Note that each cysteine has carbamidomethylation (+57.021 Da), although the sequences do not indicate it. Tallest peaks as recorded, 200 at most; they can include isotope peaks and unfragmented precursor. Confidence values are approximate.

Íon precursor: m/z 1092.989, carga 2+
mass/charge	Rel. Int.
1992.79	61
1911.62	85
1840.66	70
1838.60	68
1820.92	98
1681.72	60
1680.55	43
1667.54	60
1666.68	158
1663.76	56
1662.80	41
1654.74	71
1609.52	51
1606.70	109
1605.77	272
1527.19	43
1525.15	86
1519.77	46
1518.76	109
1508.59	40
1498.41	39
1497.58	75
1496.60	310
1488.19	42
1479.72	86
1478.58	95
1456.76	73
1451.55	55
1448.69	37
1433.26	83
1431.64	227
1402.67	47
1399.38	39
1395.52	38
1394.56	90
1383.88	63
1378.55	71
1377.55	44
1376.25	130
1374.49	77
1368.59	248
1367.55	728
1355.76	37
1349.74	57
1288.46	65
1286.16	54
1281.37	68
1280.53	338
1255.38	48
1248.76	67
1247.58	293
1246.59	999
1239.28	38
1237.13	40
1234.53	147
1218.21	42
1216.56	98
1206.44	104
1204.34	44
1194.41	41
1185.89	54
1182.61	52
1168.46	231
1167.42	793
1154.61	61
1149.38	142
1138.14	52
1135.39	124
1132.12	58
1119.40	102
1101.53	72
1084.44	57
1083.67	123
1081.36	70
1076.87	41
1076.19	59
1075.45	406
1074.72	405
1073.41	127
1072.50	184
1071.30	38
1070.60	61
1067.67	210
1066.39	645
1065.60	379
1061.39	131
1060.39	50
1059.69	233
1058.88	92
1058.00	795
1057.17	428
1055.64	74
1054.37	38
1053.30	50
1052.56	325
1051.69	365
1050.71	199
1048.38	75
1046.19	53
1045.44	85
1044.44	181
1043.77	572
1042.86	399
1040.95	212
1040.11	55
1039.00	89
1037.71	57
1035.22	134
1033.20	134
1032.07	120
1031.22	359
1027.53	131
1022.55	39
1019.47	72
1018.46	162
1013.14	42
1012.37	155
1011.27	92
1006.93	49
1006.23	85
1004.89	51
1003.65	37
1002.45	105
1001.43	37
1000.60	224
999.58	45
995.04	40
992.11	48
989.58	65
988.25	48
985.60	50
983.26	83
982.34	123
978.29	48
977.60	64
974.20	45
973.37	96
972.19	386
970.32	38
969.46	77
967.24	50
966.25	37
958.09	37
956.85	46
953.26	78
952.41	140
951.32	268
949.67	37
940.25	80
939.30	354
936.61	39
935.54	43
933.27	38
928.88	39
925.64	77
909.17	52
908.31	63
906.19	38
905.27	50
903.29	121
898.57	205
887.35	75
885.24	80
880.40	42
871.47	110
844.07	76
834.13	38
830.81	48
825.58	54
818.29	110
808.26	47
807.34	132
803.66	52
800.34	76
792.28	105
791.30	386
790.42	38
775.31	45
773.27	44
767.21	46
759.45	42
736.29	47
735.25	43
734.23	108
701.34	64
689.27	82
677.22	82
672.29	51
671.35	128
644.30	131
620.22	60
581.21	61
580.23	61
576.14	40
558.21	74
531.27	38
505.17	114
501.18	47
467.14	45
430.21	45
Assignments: 430.21 = y4-H2O, 501.18 = b4-H2O, 505.17 = y5, 558.21 = b5-H2O, 576.14 = b5, 620.22 = y6, 671.35 = b6-H2O, 677.22 = y7, 689.27 = b6, 734.23 = y8, 735.25 = y8+i, 790.42 = a7, 791.30 = y9, 792.28 = y9+i, 800.34 = b7-H2O, 818.29 = b7, 887.35 = b8-H2O, 898.57 = y18^2, 951.32 = y10, 952.41 = y10+i, 972.19 = y19^2, 1018.46 = b9, 1019.47 = b9+i, 1048.38 = y11-H2O, 1066.39 = y11, 1101.53 = b10-H2O, 1119.40 = b10, 1149.38 = y12-H2O, 1167.42 = y12, 1168.46 = y12+i, 1216.56 = b11-H2O, 1234.53 = b11, 1280.53 = y13, 1281.37 = y13+i, 1367.55 = y14, 1368.59 = y14+i, 1394.56 = b12, 1395.52 = b12+i, 1451.55 = b13, 1478.58 = y15-H2O, 1479.72 = y15-H2O+i, 1496.60 = y15, 1497.58 = y15+i, 1508.59 = b14, 1666.68 = y17, 1667.54 = y17+i, 1992.79 = b20-H2O
Suggested sequence: ELFEGLESLTDCGGGDGTTAR
Estimated probability: 0.99
Chemical formula: C89H141N25O37S; Calculated monoisotopic mass: 2183.9641 Da; Matched intensity: 31%; Precursor neutral mass: 2183.963 Da

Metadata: The sample was digested using trypsin. Fragmentation mode: CID. MS2 resolution: low (0.5 m/z tolerance).